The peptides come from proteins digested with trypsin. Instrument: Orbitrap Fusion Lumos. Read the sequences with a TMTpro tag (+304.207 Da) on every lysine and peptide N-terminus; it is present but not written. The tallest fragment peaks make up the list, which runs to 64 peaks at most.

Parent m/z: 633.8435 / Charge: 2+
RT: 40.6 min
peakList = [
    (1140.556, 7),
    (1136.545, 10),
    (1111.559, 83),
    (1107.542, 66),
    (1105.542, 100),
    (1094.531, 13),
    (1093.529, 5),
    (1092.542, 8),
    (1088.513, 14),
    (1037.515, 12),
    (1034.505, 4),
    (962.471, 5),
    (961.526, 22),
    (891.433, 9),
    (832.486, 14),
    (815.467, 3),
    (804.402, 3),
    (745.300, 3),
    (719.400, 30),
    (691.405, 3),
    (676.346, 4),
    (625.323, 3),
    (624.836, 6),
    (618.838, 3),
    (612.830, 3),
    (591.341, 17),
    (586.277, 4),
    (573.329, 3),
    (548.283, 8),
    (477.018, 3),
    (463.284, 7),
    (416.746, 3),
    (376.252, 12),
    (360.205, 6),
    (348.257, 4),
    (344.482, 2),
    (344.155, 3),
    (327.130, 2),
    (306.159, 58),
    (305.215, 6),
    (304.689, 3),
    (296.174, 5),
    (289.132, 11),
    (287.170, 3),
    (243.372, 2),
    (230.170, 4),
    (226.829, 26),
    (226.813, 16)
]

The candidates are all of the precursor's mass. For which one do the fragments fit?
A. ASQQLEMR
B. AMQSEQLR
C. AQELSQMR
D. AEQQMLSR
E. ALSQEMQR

A fits best. Series b and y, matched ions: 11 for A, 2 for B, 4 for C, 2 for D and 2 for E.

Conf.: 0.99
Assigned peaks: [(289.132, "y_2-NH3"), (305.215, "intact tag"), (306.159, "y_2"), (344.155, "internal SQQ"), (348.257, "a_1"), (376.252, "b_1"), (463.284, "b_2"), (548.283, "y_4"), (573.329, "b_3-H2O"), (591.341, "b_3"), (624.836, "parent-H2O²⁺"), (676.346, "y_5"), (691.405, "a_4"), (719.400, "b_4"), (804.402, "y_6"), (832.486, "b_5"), (891.433, "y_7"), (961.526, "b_6")]